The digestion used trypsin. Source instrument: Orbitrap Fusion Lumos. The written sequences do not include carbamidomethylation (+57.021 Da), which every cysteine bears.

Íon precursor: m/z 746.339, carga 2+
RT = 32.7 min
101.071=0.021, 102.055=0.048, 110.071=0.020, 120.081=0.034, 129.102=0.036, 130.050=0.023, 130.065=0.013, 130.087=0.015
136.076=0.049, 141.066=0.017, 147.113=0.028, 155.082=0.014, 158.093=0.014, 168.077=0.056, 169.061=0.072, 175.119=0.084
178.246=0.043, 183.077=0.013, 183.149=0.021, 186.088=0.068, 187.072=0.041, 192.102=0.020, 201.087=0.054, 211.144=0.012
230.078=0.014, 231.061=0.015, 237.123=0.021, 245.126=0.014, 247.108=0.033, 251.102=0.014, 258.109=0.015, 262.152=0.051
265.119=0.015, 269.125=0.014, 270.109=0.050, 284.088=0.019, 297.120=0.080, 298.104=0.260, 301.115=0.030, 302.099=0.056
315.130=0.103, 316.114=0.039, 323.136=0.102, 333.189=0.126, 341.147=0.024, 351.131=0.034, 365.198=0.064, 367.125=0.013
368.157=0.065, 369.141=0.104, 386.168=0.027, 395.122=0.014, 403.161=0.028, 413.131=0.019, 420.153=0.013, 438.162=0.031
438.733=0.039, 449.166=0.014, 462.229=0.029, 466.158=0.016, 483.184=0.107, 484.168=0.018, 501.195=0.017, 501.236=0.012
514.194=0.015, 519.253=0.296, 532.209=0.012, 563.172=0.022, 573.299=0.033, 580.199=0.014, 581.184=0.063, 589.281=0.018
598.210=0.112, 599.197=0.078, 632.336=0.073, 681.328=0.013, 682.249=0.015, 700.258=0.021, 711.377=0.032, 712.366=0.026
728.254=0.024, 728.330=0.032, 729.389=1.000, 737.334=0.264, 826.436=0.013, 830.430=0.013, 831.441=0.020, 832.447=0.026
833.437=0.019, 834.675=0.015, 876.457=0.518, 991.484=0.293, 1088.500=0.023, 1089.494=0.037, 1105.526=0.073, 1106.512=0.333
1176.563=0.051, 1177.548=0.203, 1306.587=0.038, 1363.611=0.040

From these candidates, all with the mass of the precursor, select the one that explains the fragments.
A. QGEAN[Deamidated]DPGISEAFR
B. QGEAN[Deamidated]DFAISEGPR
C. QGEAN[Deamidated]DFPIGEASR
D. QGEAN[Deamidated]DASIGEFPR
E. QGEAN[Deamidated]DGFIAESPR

Answer: C
Matching the b and y ions to the spectrum gives 13 for A, 15 for B, 20 for C, 13 for D and 13 for E.

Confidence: 0.99
Fragment annotation:
m/z 175.12: y1 +R
m/z 262.15: y2 +S
m/z 333.19: y3 +A
m/z 462.23: y4 +E
m/z 519.25: y5 +G
m/z 632.34: y6 +I
m/z 729.39: y7 +P
m/z 365.20: y7^2
m/z 876.46: y8 +F
m/z 438.73: y8^2
m/z 991.48: y9 +D
m/z 1106.51: y10 +N[Deamidated]
m/z 1177.55: y11 +A
m/z 589.28: y11^2
m/z 1306.59: y12 +E
m/z 1363.61: y13 +G
m/z 186.09: b2 +QG
m/z 315.13: b3 +E
m/z 386.17: b4 +A
m/z 501.20: b5 +N[Deamidated]
m/z 245.13: y2-17
m/z 711.38: y7-18
m/z 712.37: y7-17
m/z 1088.50: y10-18
m/z 1089.49: y10-17
m/z 168.08: b2-18
m/z 169.06: b2-17
m/z 297.12: b3-18
m/z 298.10: b3-17
m/z 368.16: b4-18
m/z 369.14: b4-17
m/z 483.18: b5-18
m/z 484.17: b5-17
m/z 598.21: b6-18
m/z 599.20: b6-17
m/z 101.07: a1
m/z 158.09: a2
m/z 737.33: p-18^2
m/z 183.08: internal-EA-18
m/z 183.15: internal-PI-28
m/z 187.07: internal-GE
m/z 201.09: internal-EA
m/z 211.14: internal-PI
m/z 231.06: internal-N[Deamidated]D
m/z 258.11: internal-GEA
m/z 302.10: internal-AN[Deamidated]D
m/z 316.11: internal-EAN[Deamidated]
m/z 449.17: internal-AN[Deamidated]DF
m/z 102.06: Imm-E
m/z 120.08: Imm-F